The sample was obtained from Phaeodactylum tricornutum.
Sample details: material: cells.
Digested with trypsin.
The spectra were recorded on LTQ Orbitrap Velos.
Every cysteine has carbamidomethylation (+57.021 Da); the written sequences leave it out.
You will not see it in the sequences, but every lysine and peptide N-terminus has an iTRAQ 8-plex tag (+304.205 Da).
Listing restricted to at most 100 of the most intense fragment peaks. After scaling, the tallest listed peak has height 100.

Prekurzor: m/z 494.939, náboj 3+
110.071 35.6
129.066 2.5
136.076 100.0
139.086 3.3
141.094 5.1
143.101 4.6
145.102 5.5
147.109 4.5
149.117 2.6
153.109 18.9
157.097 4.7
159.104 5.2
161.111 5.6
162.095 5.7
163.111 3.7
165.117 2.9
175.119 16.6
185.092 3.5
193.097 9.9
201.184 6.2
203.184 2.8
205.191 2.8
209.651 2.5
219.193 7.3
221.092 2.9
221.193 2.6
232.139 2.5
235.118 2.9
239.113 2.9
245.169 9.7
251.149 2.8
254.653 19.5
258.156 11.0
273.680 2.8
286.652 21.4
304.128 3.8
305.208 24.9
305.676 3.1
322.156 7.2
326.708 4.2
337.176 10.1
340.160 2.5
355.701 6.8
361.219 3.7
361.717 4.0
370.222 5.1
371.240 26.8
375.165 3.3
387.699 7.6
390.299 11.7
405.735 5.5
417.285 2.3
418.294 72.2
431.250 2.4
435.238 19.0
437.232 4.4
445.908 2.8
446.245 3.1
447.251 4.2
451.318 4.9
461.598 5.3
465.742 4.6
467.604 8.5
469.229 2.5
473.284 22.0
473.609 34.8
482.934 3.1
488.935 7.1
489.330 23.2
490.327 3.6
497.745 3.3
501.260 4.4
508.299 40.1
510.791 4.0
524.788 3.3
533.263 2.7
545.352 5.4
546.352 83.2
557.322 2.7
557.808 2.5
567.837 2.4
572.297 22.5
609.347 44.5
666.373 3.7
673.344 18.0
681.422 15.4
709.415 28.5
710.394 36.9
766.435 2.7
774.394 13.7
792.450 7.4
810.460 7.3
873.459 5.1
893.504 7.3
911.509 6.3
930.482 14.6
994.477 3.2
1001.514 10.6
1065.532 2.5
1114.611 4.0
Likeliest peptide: IAGYTTHLM[Oxidation]R
Confidence: confident, 99%
Close rivals: none in contention
Modified residues: oxidation on M9; Chemical formula: C58[13C]7H107N18[15N]O18S; Share of listed intensity explained: 76%; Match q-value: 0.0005; Source protein: 40S ribosomal protein S17 (PTTT1_LOCUS51607, A0A8J9X8E5); Organism: Phaeodactylum tricornutum; Stretches of unproven order: none
Interpreted peaks:
- imm(H), 110.071
- internal AG, 129.066
- imm(Y), 136.076
- y1, 175.119
- internal GY-CO, 193.097
- internal GY, 221.092
- internal TH, 239.113
- internal HL, 251.149
- y4-CH4SO^2, 254.653
- y2-CH4SO, 258.156
- y4^2, 286.652
- y2, 322.156
- y5^2, 337.176
- internal TTH, 340.160
- y6-CH4SO^2, 355.701
- y3-CH4SO, 371.240
- y6^2, 387.699
- a1, 390.299
- b1, 418.294
- y3, 435.238
- y7-CH4SO^2, 437.232
- y8-CH4SO^2, 465.742
- y7^2, 469.229
- p-CH4SO^3, 473.609
- p-H2O^3, 488.935
- b2, 489.330
- y8^2, 497.745
- y9-CH4SO^2, 501.260
- y4-CH4SO, 508.299
- b7^2, 524.788
- y9^2, 533.263
- b3, 546.352
- y4, 572.297
- y5-CH4SO, 609.347
- y5, 673.344
- a4, 681.422
- b4, 709.415
- y6-CH4SO, 710.394
- y6, 774.394
- b5-H2O, 792.450
- b5, 810.460
- y7-CH4SO, 873.459
- b6-H2O, 893.504
- b6, 911.509
- y8-CH4SO, 930.482
- y8, 994.477
- y9-CH4SO, 1001.514
- y9, 1065.532